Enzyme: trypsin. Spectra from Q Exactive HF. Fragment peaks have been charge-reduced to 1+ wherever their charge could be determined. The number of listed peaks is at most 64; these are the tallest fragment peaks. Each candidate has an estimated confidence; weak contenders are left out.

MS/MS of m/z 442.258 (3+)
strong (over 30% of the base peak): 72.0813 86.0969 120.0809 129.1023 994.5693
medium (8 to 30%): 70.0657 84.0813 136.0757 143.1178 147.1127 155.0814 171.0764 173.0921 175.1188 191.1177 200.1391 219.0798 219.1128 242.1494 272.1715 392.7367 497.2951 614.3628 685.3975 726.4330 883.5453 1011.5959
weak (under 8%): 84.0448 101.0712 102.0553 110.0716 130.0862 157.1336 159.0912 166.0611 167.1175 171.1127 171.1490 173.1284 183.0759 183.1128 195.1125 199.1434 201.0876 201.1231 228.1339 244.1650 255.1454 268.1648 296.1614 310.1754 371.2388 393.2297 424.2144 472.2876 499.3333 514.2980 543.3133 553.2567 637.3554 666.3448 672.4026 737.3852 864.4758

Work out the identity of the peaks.
86.10  imm. L/I
994.57  y(9)-NH3
72.08  imm. V
685.40  y(6)
883.55  y(8)
497.30  y(9)-H2O++
392.74  y(7)++
272.17  y(2)
70.07  imm. P
175.12  y(1)
1011.60  y(9)
84.08  imm. K-NH3
143.12  internal-VA-CO
200.14  internal-QV-CO
173.09  a(2)
614.36  y(5)
242.15  internal-IQ
101.07  imm. Q
84.04  imm. E-H2O
171.11  internal-VA
102.06  a(1)
183.08  b(2)-H2O
171.15  internal-VV-CO
499.33  y(4)
371.24  y(3)
228.13  internal-QV
201.09  b(2)
199.14  internal-VV
424.21  b(4)-H2O
255.15  y(2)-NH3
296.16  b(3)-H2O

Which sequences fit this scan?
1. EAIQVVADKVPR (very strong)

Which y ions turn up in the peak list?
y1, y2, y3, y4, y5, y6, y7, y8 and y9.